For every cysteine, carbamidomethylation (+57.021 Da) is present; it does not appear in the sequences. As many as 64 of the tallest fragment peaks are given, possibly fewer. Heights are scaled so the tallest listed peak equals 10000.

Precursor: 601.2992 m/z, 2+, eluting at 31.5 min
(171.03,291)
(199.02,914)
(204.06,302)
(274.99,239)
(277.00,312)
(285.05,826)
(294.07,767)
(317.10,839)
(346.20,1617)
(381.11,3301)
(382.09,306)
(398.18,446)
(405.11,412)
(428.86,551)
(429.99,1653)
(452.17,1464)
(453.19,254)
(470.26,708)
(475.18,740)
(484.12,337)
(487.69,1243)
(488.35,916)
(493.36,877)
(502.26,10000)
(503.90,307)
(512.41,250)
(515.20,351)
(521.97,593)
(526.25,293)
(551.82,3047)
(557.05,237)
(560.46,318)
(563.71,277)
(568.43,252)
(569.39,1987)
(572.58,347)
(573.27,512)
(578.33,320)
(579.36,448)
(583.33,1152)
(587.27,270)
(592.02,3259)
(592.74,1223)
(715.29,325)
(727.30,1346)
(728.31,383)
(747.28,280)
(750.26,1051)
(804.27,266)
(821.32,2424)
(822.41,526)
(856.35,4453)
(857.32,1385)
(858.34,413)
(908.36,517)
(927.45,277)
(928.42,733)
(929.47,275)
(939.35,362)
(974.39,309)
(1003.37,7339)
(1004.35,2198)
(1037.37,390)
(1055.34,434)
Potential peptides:
1. VVM(ox)EQFASFK, secure
Modifications: oxidation on M3; Formula: C55H84N12O16S; Theoretical neutral mass: 1200.5849 Da; Bonds covered: 8 of 9; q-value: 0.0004; Measured neutral mass: 1200.584 Da; Residues whose order the peaks leave open: Q5-F6
Assignments:
ion	m/z
a2	171.03
b2	199.02
y2-NH3	277.00
y2	294.07
b3	346.20
y3	381.11
y3 M+1	382.09
y4	452.17
y4 M+1	453.19
b4	475.18
y8-H2O^2+	493.36
y8^2+	502.26
y9^2+	551.82
precursor-H2O^2+	592.02
y6	727.30
y6 M+1	728.31
b6	750.26
b7-NH3	804.27
b7	821.32
b7 M+1	822.41
y7	856.35
y7 M+1	857.32
b8	908.36
y8	1003.37
y8 M+1	1004.35
b9-H2O	1037.37
b9	1055.34

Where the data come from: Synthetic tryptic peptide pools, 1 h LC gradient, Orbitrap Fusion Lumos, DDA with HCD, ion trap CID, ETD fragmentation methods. The experiment used CID for fragmentation. Expect fragment mass errors of up to 0.5 m/z. No biological sample was used; the peptides were synthesised.